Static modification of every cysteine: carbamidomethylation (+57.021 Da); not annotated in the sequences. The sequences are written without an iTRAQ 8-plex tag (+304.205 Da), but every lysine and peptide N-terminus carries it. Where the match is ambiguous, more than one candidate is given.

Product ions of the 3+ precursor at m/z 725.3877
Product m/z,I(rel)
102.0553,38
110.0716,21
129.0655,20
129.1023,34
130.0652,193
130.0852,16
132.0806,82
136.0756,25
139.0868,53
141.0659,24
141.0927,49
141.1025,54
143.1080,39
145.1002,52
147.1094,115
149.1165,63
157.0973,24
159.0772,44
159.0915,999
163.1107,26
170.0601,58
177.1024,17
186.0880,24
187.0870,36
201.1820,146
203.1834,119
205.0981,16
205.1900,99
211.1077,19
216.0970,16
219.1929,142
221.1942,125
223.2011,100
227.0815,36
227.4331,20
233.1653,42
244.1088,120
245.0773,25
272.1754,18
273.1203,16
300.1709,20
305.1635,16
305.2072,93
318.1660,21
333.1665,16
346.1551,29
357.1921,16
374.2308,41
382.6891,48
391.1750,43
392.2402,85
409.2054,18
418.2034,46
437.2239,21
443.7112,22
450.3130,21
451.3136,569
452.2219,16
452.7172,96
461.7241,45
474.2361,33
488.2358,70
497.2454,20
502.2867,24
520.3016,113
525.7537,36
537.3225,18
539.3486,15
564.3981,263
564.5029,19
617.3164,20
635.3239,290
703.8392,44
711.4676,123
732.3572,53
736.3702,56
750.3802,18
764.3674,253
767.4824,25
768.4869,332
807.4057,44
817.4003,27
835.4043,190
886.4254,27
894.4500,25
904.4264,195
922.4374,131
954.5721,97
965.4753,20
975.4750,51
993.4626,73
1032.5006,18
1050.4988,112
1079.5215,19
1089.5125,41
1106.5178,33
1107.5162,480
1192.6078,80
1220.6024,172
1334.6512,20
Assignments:
y1: 451.3136
y2: 564.3981
y3: 711.4676
y4: 768.4869
y5: 954.5721
b1: 392.2402
b2: 520.3016
b3: 635.3239
b4: 764.3674
b5: 835.4043
b6: 922.4374
b7: 993.4626
b8: 1050.4988
b9: 1107.5162
b10: 1220.6024
b2-H2O: 502.2867
b3-H2O: 617.3164
b5-H2O: 817.4003
b6-H2O: 904.4264
b7-H2O: 975.4750
b8-H2O: 1032.5006
b9-H2O: 1089.5125
a4: 736.3702
a5: 807.4057
a7: 965.4753
a9: 1079.5215
a10: 1192.6078
int(AG): 129.0655
int(AS-H2O): 141.0659
int(AS): 159.0772
int(AGG): 186.0880
int(SAG): 216.0970
int(WG): 244.1088
int(DE): 245.0773
int(LW-CO): 272.1754
int(LW): 300.1709
int(GLW): 357.1921
int(WGF): 391.1750
immonium E: 102.0553
immonium W: 159.0915
Best match: SQDEASAGGLWGFIK
Estimated confidence: firm
Other candidates: none in contention
Chemical formula: C84[13C]14H152N24[15N]2O29 | Theoretical neutral mass: 2173.1629 Da | Mass error: -9.9 ppm | Matched intensity: 65% | Backbone bonds with an ion: 14 of 14 | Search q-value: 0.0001 | Protein: Protein PRRC1 (PRRC1, A0A452G8F2) | Species: Capra hircus | Precursor neutral mass: 2173.141 Da | Order not fixed by the main ion series: none

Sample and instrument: The sample derives from Capra hircus. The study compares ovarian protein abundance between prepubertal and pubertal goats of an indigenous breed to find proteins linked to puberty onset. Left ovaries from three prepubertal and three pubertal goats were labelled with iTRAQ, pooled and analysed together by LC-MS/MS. Experimental condition: strain: Anhui white goat; material: ovary; itraq mix: prepubertal and pubertal ovaries. Enzyme used for proteolysis: trypsin. Measurements were performed with Q Exactive HF as the instrument.